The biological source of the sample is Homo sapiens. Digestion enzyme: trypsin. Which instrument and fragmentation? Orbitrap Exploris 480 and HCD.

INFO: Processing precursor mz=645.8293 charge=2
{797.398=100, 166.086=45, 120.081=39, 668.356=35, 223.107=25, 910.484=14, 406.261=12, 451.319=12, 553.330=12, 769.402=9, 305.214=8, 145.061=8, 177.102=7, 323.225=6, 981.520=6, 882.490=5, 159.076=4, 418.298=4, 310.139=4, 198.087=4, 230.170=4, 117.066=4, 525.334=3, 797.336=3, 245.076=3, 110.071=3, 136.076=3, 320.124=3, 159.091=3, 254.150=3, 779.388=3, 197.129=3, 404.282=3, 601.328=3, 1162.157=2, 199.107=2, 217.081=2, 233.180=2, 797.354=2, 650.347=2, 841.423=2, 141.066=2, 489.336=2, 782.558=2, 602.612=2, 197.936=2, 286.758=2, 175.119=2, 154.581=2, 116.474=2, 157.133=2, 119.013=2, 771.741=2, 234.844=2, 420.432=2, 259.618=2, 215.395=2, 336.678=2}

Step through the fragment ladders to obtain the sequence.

The precursor at m/z 645.8293 with charge 2+ has a neutral mass of 1289.644 Da.

y series, C-terminal end first, starting from the mass of water plus a proton (19.018):
y1 166.086: +147.068 = F
y2 223.107: +57.021 = G
y3 310.139: +87.032 = S
Spacing between the final y ion and MH+: 980.51 = an unread stretch

b fragments, read from the N-terminus, starting with one proton (1.007):
b1 406.261: +405.254 = T with the terminal +304.21
b2 553.330: +147.069 = F
b3 668.356: +115.026 = D
b4 797.398: +129.042 = E
b5 910.484: +113.086 = L/I
b6 981.520: +71.036 = A
From: last b ion; to: whole peptide (MH+ - H2O); difference: 291.12 = a gap (could be Q + Y, in either order)

The spectrum matches [TMTpro]-TFDEIASGF, whose calculated mass is 1289.646 Da. These steps cannot tell L from I.

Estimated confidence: confident
Fragment assignments: b4 at 797.40, y1 at 166.09, immonium F at 120.08, b3 at 668.36, y2 at 223.11, b5 at 910.48, b1 at 406.26, b2 at 553.33, a4 at 769.40, cleaved tag at 305.21, SG internal at 145.06, b6 at 981.52, a5 at 882.49, AS internal at 159.08, y3 at 310.14, SG-CO internal at 117.07, a2 at 525.33, DE internal at 245.08, b4-H2O at 779.39, DE-CO internal at 217.08, b3-H2O at 650.35, AS-H2O internal at 141.07